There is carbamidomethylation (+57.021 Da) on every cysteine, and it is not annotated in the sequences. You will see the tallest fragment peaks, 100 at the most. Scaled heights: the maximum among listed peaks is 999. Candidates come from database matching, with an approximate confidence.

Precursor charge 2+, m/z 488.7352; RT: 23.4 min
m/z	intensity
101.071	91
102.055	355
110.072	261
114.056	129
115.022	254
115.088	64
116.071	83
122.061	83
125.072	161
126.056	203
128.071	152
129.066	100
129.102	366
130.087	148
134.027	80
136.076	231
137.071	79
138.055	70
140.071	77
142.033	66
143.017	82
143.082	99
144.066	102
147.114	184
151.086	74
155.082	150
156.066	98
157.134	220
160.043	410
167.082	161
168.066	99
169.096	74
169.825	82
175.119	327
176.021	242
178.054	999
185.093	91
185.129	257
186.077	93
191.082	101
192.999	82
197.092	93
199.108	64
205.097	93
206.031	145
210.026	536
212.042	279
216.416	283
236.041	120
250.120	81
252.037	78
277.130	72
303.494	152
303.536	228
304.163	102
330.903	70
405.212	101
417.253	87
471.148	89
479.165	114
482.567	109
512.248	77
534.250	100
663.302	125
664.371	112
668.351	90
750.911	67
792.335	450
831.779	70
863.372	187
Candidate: LAEEETER
Certainty: firm, 99%
Monoisotopic mass: 975.4509 Da
Mass error: +5.1 ppm
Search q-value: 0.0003
Measured neutral mass: 975.456 Da
What each peak is: y1 +R at 175.119, y2 +E at 304.163, y3 +T at 405.212, y4 +E at 534.250, y5 +E at 663.302, y6 +E at 792.335, y7 +A at 863.372, b2 +LA at 185.129, a2 at 157.134, Imm-E at 102.055

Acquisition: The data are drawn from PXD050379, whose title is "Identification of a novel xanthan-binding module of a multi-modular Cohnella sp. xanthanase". Source species: Cohnella sp. Digestion enzyme: trypsin. Acquired on Q Exactive HF with HCD.